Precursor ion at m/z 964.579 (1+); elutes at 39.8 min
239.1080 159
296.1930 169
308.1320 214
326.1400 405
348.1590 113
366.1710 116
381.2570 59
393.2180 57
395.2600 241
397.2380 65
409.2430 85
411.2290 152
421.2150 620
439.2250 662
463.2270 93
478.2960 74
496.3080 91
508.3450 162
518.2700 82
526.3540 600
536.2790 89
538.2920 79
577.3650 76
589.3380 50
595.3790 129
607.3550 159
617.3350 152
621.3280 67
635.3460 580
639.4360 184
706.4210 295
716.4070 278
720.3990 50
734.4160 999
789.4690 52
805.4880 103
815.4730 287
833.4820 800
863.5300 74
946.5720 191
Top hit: THSLPVVVI - confident, 99%
Theoretical neutral mass: 963.5753 Da
Intensity explained: 82%
Backbone bonds with an ion: 8 of 8
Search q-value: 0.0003
Organism: Homo sapiens
Residues the ladder does not order: none
Fragment assignments: 239.11: b2, 296.19: internal-PVV, 326.14: b3, 395.26: internal-PVVV, 397.24: internal-SLPV, 411.23: a4, 421.22: b4-H2O, 439.23: b4, 518.27: b5-H2O, 526.35: y5, 536.28: b5, 607.36: a6, 617.34: b6-H2O, 635.35: b6, 639.44: y6, 706.42: a7, 716.41: b7-H2O, 734.42: b7, 805.49: a8, 815.47: b8-H2O, 833.48: b8, 863.53: y8, 946.57: prec-H2O

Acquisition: The sample comes from Homo sapiens. Sample details: material: pleural effusion cells; clinical group: epithelioid malignant pleural mesothelioma; extract: HLA class I peptides (W6/32 immunoprecipitation). These are peptides measured without any protease digest. MS instrument: Bruker Daltonics timsTOF series.